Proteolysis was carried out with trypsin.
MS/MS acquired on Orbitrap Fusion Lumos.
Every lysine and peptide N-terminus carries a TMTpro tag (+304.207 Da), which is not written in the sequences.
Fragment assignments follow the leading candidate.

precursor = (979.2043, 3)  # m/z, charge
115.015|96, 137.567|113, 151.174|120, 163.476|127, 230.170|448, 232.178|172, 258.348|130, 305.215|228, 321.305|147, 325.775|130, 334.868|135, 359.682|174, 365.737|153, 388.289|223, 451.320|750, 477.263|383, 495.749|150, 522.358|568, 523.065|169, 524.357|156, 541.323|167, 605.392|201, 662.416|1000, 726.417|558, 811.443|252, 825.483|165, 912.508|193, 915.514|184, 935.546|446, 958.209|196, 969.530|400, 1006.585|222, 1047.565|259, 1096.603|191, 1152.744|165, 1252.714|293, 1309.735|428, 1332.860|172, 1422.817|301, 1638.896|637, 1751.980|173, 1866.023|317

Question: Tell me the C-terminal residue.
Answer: Lysine (K).

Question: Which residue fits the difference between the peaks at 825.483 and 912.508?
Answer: The difference is 87.025, which corresponds to serine (S), residue mass 87.032.

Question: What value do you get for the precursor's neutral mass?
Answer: Evaluating 3 × (m/z − 1.00728) gives 2934.591 Da.

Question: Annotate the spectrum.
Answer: y4-CH4SO = 662.416 | y1 = 451.320 | b10 = 1638.896 | y2 = 522.358 | y4 = 726.417 | y7-CH4SO = 935.546 | b7 = 1309.735 | b2 = 477.263 | b12 = 1866.023 | b8 = 1422.817 | b6 = 1252.714 | b10-NH3²⁺ = 811.443 | whole tag = 305.215 | y8-CH4SO = 1006.585 | y3-CH4SO = 605.392 | y6 = 912.508 | b16-H2O²⁺ = 1096.603 | b11 = 1751.980 | y5 = 825.483

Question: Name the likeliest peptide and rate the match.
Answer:
* GDKTNQGISELNASSVGM[Oxidation]AK	99%

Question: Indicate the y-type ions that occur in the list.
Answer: y1, y2, y4, y5 and y6.

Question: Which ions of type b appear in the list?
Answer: b2, b6, b7, b8, b10, b11 and b12.

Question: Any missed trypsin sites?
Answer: Cleavage did not occur after K3; the total is 1.